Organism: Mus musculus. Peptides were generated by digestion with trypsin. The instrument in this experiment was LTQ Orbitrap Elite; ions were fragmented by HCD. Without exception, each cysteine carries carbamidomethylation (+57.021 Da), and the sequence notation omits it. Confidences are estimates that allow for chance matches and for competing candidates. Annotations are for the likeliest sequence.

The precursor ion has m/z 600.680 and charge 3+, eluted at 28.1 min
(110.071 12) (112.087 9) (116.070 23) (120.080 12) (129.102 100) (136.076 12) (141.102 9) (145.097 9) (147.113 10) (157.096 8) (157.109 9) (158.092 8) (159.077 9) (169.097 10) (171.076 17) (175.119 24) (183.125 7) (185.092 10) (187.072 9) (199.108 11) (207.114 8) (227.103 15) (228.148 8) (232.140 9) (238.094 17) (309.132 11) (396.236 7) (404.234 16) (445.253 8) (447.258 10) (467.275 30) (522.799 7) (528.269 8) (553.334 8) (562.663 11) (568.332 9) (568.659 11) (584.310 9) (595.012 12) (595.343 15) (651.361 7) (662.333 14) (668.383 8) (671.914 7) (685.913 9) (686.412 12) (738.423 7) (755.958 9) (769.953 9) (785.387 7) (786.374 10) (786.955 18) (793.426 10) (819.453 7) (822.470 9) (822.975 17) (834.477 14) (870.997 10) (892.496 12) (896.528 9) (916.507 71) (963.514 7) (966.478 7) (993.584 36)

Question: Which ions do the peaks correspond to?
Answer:
* 112.087 = imm. R-NH3
* 116.070 = y1
* 227.103 = y2-H2O
* 228.148 = b2
* 396.236 = b4
* 404.234 = b8 2+
* 467.275 = b5
* 595.012 = parent-NH3 3+
* 595.343 = parent-NH3 3+ isotope
* 651.361 = b7
* 685.913 = b13-NH3 2+
* 686.412 = b13-NH3 2+ isotope
* 738.423 = y14 2+
* 769.953 = b15-NH3 2+
* 786.955 = y15 2+
* 822.470 = y16 2+
* 822.975 = y16 2+ isotope
* 834.477 = b16-NH3 2+
* 896.528 = y8
* 993.584 = y9

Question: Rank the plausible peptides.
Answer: RAPAAPSRPTIIRPAEP
How sure: firm, 99%

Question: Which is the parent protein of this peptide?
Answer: Dynamin-2 (Dnm2, P39054), residues 850 to 866.

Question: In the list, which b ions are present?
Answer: b2, b4, b5, b7 and b8.

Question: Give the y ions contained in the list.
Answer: y1, y8, y9, y14, y15 and y16.

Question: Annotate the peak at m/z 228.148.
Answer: The ion b2 gives the peak at m/z 228.148; it corresponds to the first 2 residues (RA), charge 1+.